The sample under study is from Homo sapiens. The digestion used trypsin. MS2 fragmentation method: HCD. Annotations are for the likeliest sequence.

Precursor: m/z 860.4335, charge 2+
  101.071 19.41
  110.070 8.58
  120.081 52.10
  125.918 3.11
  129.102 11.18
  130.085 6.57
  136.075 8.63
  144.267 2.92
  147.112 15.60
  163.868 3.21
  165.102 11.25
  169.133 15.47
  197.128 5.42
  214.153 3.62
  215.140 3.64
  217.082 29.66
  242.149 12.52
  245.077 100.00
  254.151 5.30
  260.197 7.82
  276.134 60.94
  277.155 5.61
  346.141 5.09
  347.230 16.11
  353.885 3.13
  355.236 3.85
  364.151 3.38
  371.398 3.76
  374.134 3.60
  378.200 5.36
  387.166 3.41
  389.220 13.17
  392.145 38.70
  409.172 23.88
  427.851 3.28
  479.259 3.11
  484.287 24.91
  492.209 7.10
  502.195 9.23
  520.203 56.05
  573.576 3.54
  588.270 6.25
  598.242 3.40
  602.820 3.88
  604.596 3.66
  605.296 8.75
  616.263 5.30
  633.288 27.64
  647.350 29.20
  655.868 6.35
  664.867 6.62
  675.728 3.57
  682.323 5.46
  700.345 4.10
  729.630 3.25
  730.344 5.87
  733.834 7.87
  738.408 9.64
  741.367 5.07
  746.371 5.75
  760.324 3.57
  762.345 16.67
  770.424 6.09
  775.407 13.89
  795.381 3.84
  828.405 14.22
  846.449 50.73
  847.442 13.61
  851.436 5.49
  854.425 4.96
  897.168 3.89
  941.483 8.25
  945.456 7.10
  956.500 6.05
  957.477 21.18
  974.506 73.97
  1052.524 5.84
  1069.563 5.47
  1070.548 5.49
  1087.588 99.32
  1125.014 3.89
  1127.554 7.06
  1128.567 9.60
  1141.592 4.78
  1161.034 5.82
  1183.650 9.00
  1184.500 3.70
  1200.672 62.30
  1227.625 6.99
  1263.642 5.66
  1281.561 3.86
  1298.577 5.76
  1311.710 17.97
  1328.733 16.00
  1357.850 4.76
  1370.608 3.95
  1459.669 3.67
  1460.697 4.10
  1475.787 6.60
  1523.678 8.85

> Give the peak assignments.
147.112 = y1 +K; 260.197 = y2 +L; 347.230 = y3 +S; 484.287 = y4 +H; 647.350 = y5 +Y; 775.407 = y6 +Q; 846.449 = y7 +A; 974.506 = y8 +Q; 1087.588 = y9 +L; 1200.672 = y10 +L; 1328.733 = y11 +Q; 664.867 = y11^2+; 1475.787 = y12 +F; 738.408 = y12^2+; 245.077 = b2 +DE; 392.145 = b3 +F; 520.203 = b4 +Q; 633.288 = b5 +L; 746.371 = b6 +L; 945.456 = b8 +QA; 129.102 = y1-18; 130.085 = y1-17; 956.500 = y8-18; 957.477 = y8-17; 1183.650 = y10-17; 1311.710 = y11-17; 655.868 = y11-18^2+; 374.134 = b3-18; 502.195 = b4-18; 616.263 = b5-17; 217.082 = a2; 364.151 = a3; 492.209 = a4; 605.296 = a5; 851.436 = p-18^2+; 214.153 = int QL-28; 242.149 = int QL; 276.134 = int FQ; 355.236 = int QLL; 389.220 = int FQL; 101.071 = immonium Q; 110.070 = immonium H; 120.081 = immonium F; 136.075 = immonium Y

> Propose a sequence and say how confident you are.
DEFQLLQAQYHSLK (0.99)

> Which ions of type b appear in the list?
b2, b3, b4, b5, b6 and b8.

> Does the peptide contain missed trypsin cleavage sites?
None were missed.

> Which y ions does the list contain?
y1, y2, y3, y4, y5, y6, y7, y8, y9, y10, y11 and y12.